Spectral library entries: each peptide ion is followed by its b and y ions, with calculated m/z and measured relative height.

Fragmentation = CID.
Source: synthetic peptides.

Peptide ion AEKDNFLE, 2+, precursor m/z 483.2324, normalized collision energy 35
148.060 = 2600 [y1+]
201.087 = 1600 [b2+]
261.145 = 2200 [y2+]
329.182 = 400 [b3+]
353.164 = 500 [b6++]
383.193 = 100 [y6++]
408.213 = 600 [y3+]
409.706 = 3501 [b7++]
444.209 = 400 [b4+]
447.714 = 400 [y7++]
522.256 = 200 [y4+]
558.252 = 700 [b5+]
637.283 = 400 [y5+]
705.320 = 4700 [b6+]
765.378 = 4099 [y6+]
818.404 = 10000 [b7+]
894.420 = 100 [y7+]

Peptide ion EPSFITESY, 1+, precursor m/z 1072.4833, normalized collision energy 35
314.135 = 244 [b3+]
398.156 = 244 [y3+]
461.203 = 854 [b4+]
499.203 = 854 [y4+]
574.287 = 5244 [b5+]
612.288 = 1464 [y5+]
675.335 = 3901 [b6+]
759.356 = 854 [y6+]
804.377 = 9268 [b7+]
846.388 = 488 [y7+]
891.409 = 10000 [b8+]
943.441 = 122 [y8+]

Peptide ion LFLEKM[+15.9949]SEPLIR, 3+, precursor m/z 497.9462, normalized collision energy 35
175.119 = 300 [y1+]
249.674 = 1100 [y4++]
261.160 = 1600 [b2+]
288.203 = 200 [y2+]
374.244 = 300 [b3+]
401.287 = 200 [y3+]
433.228 = 100 [b7++]
559.797 = 1000 [y9++]
602.818 = 100 [b10++]
616.339 = 10000 [y10++]
689.874 = 900 [y11++]
714.414 = 100 [y6+]
994.491 = 400 [b8+]

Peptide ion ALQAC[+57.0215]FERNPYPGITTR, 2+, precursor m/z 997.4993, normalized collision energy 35
313.187 = 200 [b3+]
377.214 = 400 [y3+]
384.224 = 200 [b4+]
452.748 = 300 [y8++]
488.737 = 100 [b8++]
490.298 = 400 [y4+]
544.255 = 200 [b5+]
547.320 = 500 [y5+]
587.820 = 4199 [y10++]
594.285 = 100 [b10++]
644.373 = 5898 [y6+]
652.341 = 200 [y11++]
675.817 = 200 [b11++]
691.323 = 300 [b6+]
725.875 = 700 [y12++]
752.854 = 200 [b13++]
805.891 = 500 [y13++]
807.436 = 800 [y7+]
809.396 = 200 [b14++]
820.366 = 500 [b7+]
841.409 = 1000 [y14++]
859.920 = 100 [b15++]
904.489 = 10000 [y8+]
905.439 = 2500 [y15++]
910.443 = 100 [b16++]
961.981 = 500 [y16++]
976.467 = 3899 [b8+]
1018.532 = 4500 [y9+]
1090.510 = 4700 [b9+]
1174.633 = 1000 [y10+]
1187.563 = 500 [b10+]
1303.675 = 100 [y11+]
1350.626 = 8101 [b11+]
1447.679 = 200 [b12+]
1504.700 = 500 [b13+]
1617.784 = 1200 [b14+]
1718.832 = 500 [b15+]
1819.880 = 1100 [b16+]